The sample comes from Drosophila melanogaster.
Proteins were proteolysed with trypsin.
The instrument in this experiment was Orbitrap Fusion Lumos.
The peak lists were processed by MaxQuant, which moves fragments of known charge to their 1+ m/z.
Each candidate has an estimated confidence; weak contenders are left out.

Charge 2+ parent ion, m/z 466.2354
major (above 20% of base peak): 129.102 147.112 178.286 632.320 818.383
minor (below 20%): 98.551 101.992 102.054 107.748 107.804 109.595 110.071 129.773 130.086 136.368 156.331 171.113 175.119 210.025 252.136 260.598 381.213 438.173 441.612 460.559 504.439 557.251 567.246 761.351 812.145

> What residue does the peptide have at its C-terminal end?
Lysine (K)

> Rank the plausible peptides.
* LGENHFSK (0.95)

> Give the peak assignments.
818.383 [y7], 129.102 [y1-H2O], 147.112 [y1], 632.320 [y5], 761.351 [y6], 438.173 [GENH internal], 110.071 [imm(H)], 381.213 [y3], 130.086 [y1-NH3], 171.113 [b2], 102.054 [imm(E)]

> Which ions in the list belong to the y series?
y1, y3, y5, y6 and y7.

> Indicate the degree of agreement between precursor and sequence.
The calculated value is m/z 466.2352, and the resulting error is +0.3 ppm.